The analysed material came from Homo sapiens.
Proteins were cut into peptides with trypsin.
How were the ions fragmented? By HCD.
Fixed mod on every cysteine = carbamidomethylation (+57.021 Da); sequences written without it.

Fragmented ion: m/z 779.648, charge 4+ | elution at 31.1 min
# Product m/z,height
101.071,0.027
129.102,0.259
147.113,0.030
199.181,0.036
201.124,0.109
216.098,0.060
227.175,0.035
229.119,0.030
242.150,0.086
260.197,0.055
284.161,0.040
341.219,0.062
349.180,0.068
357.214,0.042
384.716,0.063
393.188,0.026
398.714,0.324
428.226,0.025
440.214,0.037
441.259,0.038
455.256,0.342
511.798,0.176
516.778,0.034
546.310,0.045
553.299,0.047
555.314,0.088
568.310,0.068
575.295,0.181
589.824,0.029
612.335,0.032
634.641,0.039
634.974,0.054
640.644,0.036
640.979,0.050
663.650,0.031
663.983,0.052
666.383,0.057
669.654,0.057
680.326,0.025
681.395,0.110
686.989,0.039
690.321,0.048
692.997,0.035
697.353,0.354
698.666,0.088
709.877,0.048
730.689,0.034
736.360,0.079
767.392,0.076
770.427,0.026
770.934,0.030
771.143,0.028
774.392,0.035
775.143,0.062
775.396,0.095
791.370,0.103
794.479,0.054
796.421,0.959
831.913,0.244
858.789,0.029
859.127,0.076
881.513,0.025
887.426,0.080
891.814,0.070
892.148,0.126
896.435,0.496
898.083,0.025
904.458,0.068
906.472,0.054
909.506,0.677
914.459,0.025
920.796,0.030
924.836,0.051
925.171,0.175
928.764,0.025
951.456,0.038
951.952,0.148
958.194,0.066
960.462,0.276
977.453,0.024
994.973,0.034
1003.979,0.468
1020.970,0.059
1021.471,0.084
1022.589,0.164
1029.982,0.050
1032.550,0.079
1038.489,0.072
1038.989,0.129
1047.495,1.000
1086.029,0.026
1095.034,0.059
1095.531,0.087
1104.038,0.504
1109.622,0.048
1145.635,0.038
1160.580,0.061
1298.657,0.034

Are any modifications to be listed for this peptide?
None to report.

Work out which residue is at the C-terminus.
Lysine (K)

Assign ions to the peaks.
- y1+, 147.113
- y4+, 428.226
- y5+, 575.295
- y6+, 690.321
- y7+, 791.370
- y8+, 904.458
- y9+, 1032.550
- y9++, 516.778
- y10+, 1145.635
- y12++, 709.877
- y13++, 767.392
- y14++, 831.913
- y15++, 896.435
- y16++, 960.462
- y16+++, 640.644
- y17++, 1003.979
- y17+++, 669.654
- y18++, 1047.495
- y18+++, 698.666
- y19++, 1104.038
- y19+++, 736.360
- y20++, 1160.580
- b2+, 229.119
- b3+, 357.214
- b6+, 697.353
- b6++, 349.180
- b7+, 796.421
- b7++, 398.714
- b8+, 909.506
- b8++, 455.256
- b9+, 1022.589
- b9++, 511.798
- b10+, 1109.622
- b10++, 555.314
- y1-H2O+, 129.102
- y8-NH3+, 887.426
- y16-H2O++, 951.456
- y16-NH3++, 951.952
- y17-H2O++, 994.973
- y18-H2O++, 1038.489
- y18-NH3++, 1038.989
- y19-H2O++, 1095.034
- y19-NH3++, 1095.531
- b6-NH3+, 680.326
- b10-H2O++, 546.310
- b11-H2O++, 589.824
- b17-NH3++, 977.453
- a2+, 201.124
- a8+, 881.513
- parent-H2O++++, 775.143
- parent-NH3++++, 775.396
- internal LL-CO, 199.181
- internal SQ, 216.098
- internal LL, 227.175
- internal PENV, 440.214
- internal PENVL, 553.299
- internal PENVLL, 666.383
- imm(Q), 101.071
- y16+++ isotope, 640.979

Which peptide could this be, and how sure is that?
DLKPENVLLSSQEEDCLIKITDFGHSK (0.99)

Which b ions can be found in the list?
b2, b3, b6, b7, b8, b9 and b10.

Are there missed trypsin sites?
1 (after K19).

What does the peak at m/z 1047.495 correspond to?
For m/z 1047.495, the assignment is y18++: the last 18 residues (SSQEEDCLIKITDFGHSK), charge 2+.